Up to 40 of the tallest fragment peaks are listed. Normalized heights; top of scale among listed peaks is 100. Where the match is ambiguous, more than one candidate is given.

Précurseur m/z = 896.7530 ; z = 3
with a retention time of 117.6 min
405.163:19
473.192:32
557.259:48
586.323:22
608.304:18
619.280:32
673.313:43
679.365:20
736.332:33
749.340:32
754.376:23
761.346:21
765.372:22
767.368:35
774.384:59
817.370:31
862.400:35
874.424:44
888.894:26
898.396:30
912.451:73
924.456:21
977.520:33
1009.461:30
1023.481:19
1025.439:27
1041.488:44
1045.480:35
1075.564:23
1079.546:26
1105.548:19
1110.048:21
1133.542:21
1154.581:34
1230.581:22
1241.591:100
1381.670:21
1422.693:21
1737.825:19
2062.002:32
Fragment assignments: y6 765.37; y7 912.45; y8 1041.49; y9 1154.58; y10 1241.59; b4 473.19; b6 673.31; y8-H2O 1023.48
Peptide candidates:
1. TENQISSLEAM(+15.99)VQSIEFTQIEM(+15.99)K - probable, 90%
Mods: oxidation on M11 and oxidation on M22; Formula: C113H186N28O43S2; Calculated mass: 2687.2670 Da; Precursor mass error: -11.1 ppm; Share of listed intensity explained: 29%; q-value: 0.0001; Neutral mass: 2687.237 Da; Order not shown by the fragments: T1-Q4, I5-S6, S7-Q13, T18-K23

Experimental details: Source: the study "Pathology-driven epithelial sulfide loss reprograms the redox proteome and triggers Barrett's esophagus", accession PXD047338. Sample: Homo sapiens. Experimental condition: material: esophageal biopsy. The digestion used trypsin. Measurements were performed with timsTOF Pro 2 as the instrument.